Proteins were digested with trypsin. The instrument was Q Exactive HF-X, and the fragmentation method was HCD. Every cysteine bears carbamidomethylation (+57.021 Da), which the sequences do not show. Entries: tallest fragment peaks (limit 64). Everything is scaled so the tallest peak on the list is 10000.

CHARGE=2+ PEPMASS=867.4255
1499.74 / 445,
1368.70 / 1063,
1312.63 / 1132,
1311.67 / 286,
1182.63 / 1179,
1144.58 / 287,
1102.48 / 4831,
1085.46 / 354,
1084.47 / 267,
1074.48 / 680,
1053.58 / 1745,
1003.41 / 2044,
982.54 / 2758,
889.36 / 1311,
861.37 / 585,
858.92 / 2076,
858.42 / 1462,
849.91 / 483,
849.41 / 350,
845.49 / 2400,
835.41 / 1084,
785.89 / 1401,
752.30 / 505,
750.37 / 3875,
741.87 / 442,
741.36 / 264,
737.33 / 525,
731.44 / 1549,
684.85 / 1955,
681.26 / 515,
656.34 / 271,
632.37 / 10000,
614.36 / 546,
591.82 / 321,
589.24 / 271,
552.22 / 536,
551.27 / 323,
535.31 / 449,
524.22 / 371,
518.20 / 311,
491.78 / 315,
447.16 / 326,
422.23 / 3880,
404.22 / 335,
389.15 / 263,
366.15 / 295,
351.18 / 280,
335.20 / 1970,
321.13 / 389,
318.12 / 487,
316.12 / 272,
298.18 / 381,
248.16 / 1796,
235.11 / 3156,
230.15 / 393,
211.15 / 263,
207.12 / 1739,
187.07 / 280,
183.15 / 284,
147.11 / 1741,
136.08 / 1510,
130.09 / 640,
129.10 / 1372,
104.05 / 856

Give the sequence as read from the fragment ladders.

Precursor m/z = 867.4255, charge = 2+, neutral mass = 1732.836 Da.

The y ions, taken from the C-terminus, build up from water plus a proton (19.018):
y1 147.11: +128.09 = K
y2 248.16: +101.05 = T
y3 335.20: +87.04 = S
y4 422.23: +87.03 = S
y5 535.31: +113.08 = L/I
y6 632.37: +97.06 = P
y7 731.44: +99.07 = V
y8 845.49: +114.05 = N
y9 982.54: +137.05 = H
y10 1053.58: +71.04 = A
y11 1182.63: +129.05 = E
y12 1311.67: +129.04 = E
y13 1368.70: +57.03 = G
y14 1499.74: +131.04 = M
Beyond the last y ion, up to the whole peptide (MH+): 234.10 = a gap that may be A + Y, or F + S, or H + P (this step gives no order)

From the N-terminus, the b series, with one proton (1.007) as its origin:
b2 235.11: +234.10 = a gap that may be A + Y, or F + S, or H + P (this step gives no order)
b3 366.15: +131.04 = M
b(n) 552.22: +186.07 = a gap that may be W, or A + D, or E + G (this step gives no order)
b(n) 681.26: +129.04 = E
b(n) 752.30: +71.04 = A
b(n) 889.36: +137.06 = H
b(n) 1003.41: +114.05 = N
b(n) 1102.48: +99.07 = V
b(n) 1312.63: +210.15 = a gap that may be L/I + P (this step gives no order)

From these steps alone: [234.10]MGEEAHNVPLSSTK. Read L as L or I.

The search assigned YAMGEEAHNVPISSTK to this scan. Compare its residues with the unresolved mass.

234.10 = YA (calculated 234.100)
Calculated mass 1732.809 Da; observed 1732.836 Da.

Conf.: firm, 99%
Marked peaks: 104.05: imm M, 129.10: y1-H2O, 130.09: y1-NH3, 136.08: imm Y, 147.11: y1, 183.15: int PI-CO, 187.07: int GE, 207.12: a2, 211.15: int PI, 230.15: y2-H2O, 235.11: b2, 248.16: y2, 298.18: int PIS, 316.12: int GEE, 318.12: int MGE, 335.20: y3, 351.18: int HNV, 366.15: b3, 389.15: int AMGE, 404.22: y4-H2O, 422.23: y4, 447.16: int MGEE, 491.78: y9^2, 535.31: y5, 552.22: b5, 591.82: y11^2, 614.36: y6-H2O, 632.37: y6, 656.34: y12^2, 681.26: b6, 684.85: y13^2, 731.44: y7, 741.36: y14-H2O^2, 741.87: y14-NH3^2, 750.37: y14^2, 752.30: b7, 785.89: y15^2, 845.49: y8, 858.42: p-H2O^2, 858.92: p-NH3^2, 861.37: a8, 889.36: b8, 982.54: y9, 1003.41: b9, 1053.58: y10, 1074.48: a10, 1084.47: b10-H2O, 1102.48: b10, 1182.63: y11, 1311.67: y12, 1312.63: b12, 1368.70: y13, 1499.74: y14